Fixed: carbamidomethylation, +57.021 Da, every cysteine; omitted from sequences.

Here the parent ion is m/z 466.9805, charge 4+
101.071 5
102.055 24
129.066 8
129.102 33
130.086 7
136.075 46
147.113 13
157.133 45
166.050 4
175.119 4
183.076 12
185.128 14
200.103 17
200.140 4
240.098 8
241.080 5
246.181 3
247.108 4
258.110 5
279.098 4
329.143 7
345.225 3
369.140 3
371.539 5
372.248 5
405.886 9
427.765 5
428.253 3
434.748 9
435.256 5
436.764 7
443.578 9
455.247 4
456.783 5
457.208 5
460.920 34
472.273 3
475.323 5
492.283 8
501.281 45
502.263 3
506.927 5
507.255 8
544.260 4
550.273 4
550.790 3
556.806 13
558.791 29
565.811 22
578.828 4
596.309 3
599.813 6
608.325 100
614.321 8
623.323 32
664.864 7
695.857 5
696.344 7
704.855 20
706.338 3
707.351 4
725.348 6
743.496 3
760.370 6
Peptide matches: {"AQEQYDEEEAKRLQK": "99%"}
Modified residues: none
Monoisotopic mass: 1863.8963 Da
Bonds covered: 8 of 14
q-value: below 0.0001
Assigned peaks: 147.113 (y1 +K); 372.248 (y6++); 436.764 (y7++ +E); 565.811 (y9++ +EE); 623.323 (y10++ +D); 704.855 (y11++ +Y); 200.103 (b2 +AQ); 329.143 (b3 +E); 457.208 (b4 +Q); 129.102 (y1-H2O); 130.086 (y1-NH3); 427.765 (y7-H2O++); 428.253 (y7-NH3++); 492.283 (y8-H2O++); 556.806 (y9-H2O++); 614.321 (y10-H2O++); 695.857 (y11-H2O++); 696.344 (y11-NH3++); 760.370 (y12-NH3++); 183.076 (b2-NH3); 101.071 (imm. Q); 102.055 (imm. E); 136.075 (imm. Y)

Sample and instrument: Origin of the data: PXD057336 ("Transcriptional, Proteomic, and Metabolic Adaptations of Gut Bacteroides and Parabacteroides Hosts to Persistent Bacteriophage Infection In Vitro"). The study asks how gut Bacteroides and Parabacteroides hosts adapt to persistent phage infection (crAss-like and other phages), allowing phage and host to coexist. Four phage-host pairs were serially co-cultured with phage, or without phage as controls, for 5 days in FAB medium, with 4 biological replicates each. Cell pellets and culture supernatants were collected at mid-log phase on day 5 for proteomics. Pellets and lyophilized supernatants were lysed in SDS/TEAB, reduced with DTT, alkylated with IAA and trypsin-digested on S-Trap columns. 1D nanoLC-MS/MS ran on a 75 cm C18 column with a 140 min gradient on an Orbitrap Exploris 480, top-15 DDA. Protein digestion was performed with trypsin. The mass spectrometer used was Orbitrap Exploris 480, with HCD as the fragmentation method.